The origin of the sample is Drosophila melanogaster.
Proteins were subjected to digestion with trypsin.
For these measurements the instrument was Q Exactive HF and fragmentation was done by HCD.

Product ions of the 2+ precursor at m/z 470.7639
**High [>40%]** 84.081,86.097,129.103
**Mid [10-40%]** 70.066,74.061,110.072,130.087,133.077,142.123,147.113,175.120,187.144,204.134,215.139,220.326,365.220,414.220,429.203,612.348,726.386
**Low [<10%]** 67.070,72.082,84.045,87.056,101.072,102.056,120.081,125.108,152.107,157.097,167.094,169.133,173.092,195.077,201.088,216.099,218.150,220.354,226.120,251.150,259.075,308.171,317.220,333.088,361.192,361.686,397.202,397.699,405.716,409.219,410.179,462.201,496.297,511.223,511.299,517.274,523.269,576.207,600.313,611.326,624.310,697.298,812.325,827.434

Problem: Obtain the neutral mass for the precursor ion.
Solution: A neutral mass of 939.513 Da follows from (m/z − 1.00728) × 2.

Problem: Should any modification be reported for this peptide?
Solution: Yes. Mods: carbamidomethylation on H5.

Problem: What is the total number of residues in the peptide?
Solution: Its length is 8 residues.

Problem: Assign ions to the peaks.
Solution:
84.081  immonium K-NH3
86.097  immonium L/I
129.103  y(1)-H2O
147.113  y(1)
187.144  a(2)
130.087  y(1)-NH3
110.072  immonium H
726.386  y(6)
215.139  b(2)
204.134  y(2)
414.220  y(7)++
612.348  y(5)
74.061  immonium T
827.434  y(7)
624.310  b(5)
511.299  y(4)
405.716  y(7)-NH3++
511.223  internal TNTH[Carbamidomethyl]
317.220  y(3)
87.056  immonium N
410.179  internal NTH[Carbamidomethyl]
409.219  internal TH[Carbamidomethyl]L

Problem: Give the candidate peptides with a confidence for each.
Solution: LTNTH[Carbamidomethyl]LGK (90%)